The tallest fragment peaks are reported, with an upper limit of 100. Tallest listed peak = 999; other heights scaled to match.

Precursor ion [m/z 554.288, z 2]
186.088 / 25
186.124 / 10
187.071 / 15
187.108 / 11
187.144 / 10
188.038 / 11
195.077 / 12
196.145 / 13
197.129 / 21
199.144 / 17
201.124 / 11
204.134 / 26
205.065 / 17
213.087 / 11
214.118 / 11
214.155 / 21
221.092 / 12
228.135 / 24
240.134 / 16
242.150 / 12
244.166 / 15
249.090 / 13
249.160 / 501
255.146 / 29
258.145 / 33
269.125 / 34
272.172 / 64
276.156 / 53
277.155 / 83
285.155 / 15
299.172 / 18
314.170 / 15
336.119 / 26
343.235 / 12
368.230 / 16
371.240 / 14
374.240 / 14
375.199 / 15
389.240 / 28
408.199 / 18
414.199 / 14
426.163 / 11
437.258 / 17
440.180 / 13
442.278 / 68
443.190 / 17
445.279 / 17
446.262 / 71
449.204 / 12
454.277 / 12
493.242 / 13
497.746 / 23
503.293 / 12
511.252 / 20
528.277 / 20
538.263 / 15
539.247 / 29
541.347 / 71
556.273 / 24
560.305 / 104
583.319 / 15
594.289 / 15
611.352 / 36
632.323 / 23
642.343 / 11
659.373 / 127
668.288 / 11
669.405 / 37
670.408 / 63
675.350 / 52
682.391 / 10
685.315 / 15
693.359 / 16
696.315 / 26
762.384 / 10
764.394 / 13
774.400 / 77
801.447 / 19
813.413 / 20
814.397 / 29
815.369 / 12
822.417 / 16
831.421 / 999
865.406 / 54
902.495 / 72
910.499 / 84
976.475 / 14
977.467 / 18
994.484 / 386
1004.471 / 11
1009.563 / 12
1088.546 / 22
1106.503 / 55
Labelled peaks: 276.16 is y2+ | 389.24 is y3+ | 446.26 is y4+ | 560.31 is y5+ | 659.37 is y6+ | 774.40 is y7+ | 831.42 is y8+ | 994.48 is y9+ | 497.75 is y9++ | 277.16 is b2+ | 449.20 is b4+ | 258.15 is y2-H2O+ | 642.34 is y6-NH3+ | 813.41 is y8-H2O+ | 976.48 is y9-H2O+ | 977.47 is y9-NH3+ | 249.16 is a2+ | 186.12 is int. VN-CO | 214.12 is int. VN | 221.09 is int. YG | 285.16 is int. NGL | 336.12 is int. YGD | 414.20 is int. NGLE
Peptide matches:
1. LYGDVNGLEK: 0.99
Elemental formula: C49H78N12O17 | Theoretical neutral mass: 1106.5608 Da | Matched intensity: 62% | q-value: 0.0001

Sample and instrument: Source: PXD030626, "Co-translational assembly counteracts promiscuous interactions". Derived from Saccharomyces cerevisiae. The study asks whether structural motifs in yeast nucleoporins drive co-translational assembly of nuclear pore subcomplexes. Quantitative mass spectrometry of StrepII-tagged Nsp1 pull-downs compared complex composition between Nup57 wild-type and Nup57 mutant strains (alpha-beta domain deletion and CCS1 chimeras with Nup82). Recorded for this sample: material: affinity pull-down eluate. The proteins had been digested by trypsin. Spectra from Orbitrap Fusion Lumos. Fragments with a clear isotope pattern were recalculated as singly charged ions.